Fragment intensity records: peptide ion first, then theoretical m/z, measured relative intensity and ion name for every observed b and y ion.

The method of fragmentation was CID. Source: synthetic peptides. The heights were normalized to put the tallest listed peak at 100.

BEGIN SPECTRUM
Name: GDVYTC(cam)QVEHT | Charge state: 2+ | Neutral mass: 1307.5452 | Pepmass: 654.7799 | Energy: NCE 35
M/Z | Relative intensity [%] | Ion
--- | --- | ---
257.1244 | 12 | y2+
272.1241 | 16 | b3+
386.1670 | 13 | y3+
387.1660 | 6 | y6++
435.1874 | 19 | b4+
437.6898 | 4 | y7++
485.2354 | 30 | y4+
519.2215 | 55 | y8++
536.2351 | 39 | b5+
568.7557 | 28 | y9++
595.2507 | 72 | b10++
613.2940 | 21 | y5+
626.2692 | 18 | y10++
696.2657 | 10 | b6+
773.3246 | 61 | y6+
824.3243 | 19 | b7+
874.3723 | 100 | y7+
923.3928 | 24 | b8+
1037.4357 | 54 | y8+
1052.4353 | 19 | b9+
END SPECTRUM

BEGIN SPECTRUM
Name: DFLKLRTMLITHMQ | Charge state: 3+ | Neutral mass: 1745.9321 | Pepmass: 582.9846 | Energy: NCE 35
M/Z | Relative intensity [%] | Ion
--- | --- | ---
263.1026 | 16 | b2+
278.1169 | 18 | y2+
371.6995 | 1 | y6++
376.1867 | 5 | b3+
387.2371 | 6 | b6++
415.1758 | 5 | y3+
437.2197 | 2 | y7++
437.7609 | 2 | b7++
487.7435 | 2 | y8++
503.2811 | 5 | b8++
504.2816 | 3 | b4+
516.2235 | 13 | y4+
559.8232 | 7 | b9++
565.7941 | 30 | y9++
616.3652 | 5 | b10++
617.3657 | 4 | b5+
622.3361 | 31 | y10++
629.3076 | 11 | y5+
666.8890 | 9 | b11++
686.3836 | 70 | y11++
735.4185 | 100 | b12++
742.3916 | 52 | y6+
773.4669 | 2 | b6+
800.9387 | 86 | b13++
816.4598 | 1 | y13++
873.4321 | 2 | y7+
874.5145 | 2 | b7+
974.4798 | 3 | y8+
1231.7231 | 2 | b10+
1332.7708 | 3 | b11+
END SPECTRUM

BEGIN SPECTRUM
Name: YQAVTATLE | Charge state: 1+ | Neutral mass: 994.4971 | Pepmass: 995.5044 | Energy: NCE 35
M/Z | Relative intensity [%] | Ion
--- | --- | ---
292.1292 | 3 | b2+
363.1663 | 6 | b3+
462.2347 | 7 | b4+
534.2770 | 20 | y5+
563.2824 | 11 | b5+
633.3454 | 7 | y6+
634.3195 | 30 | b6+
704.3825 | 8 | y7+
735.3672 | 27 | b7+
832.4411 | 3 | y8+
848.4512 | 100 | b8+
END SPECTRUM

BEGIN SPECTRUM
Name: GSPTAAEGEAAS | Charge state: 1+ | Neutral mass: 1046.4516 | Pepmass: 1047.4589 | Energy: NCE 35
M/Z | Relative intensity [%] | Ion
--- | --- | ---
485.2354 | 2 | b6+
563.2308 | 4 | y6+
614.2780 | 6 | b7+
634.2679 | 9 | y7+
671.2995 | 3 | b8+
705.3050 | 2 | y8+
800.3421 | 15 | b9+
871.3792 | 42 | b10+
903.4054 | 21 | y10+
942.4163 | 100 | b11+
990.4374 | 3 | y11+
END SPECTRUM

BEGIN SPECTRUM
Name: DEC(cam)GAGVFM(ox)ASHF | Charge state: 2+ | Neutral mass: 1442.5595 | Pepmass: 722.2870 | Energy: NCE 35
M/Z | Relative intensity [%] | Ion
--- | --- | ---
245.0768 | 3 | b2+
303.1452 | 10 | y2+
390.1772 | 7 | y3+
405.1075 | 11 | b3+
461.2143 | 12 | y4+
462.1289 | 7 | b4+
520.2369 | 1 | y10++
533.1660 | 25 | b5+
590.1875 | 11 | b6+
600.2523 | 92 | y11++
608.2497 | 25 | y5+
639.7476 | 14 | b12++
664.7736 | 7 | y12++
689.2559 | 43 | b7+
755.3181 | 100 | y6+
836.3243 | 11 | b8+
854.3865 | 16 | y7+
911.4080 | 81 | y8+
982.4451 | 13 | y9+
983.3597 | 16 | b9+
1039.4666 | 32 | y10+
1054.3969 | 7 | b10+
1141.4288 | 14 | b11+
1199.4972 | 6 | y11+
END SPECTRUM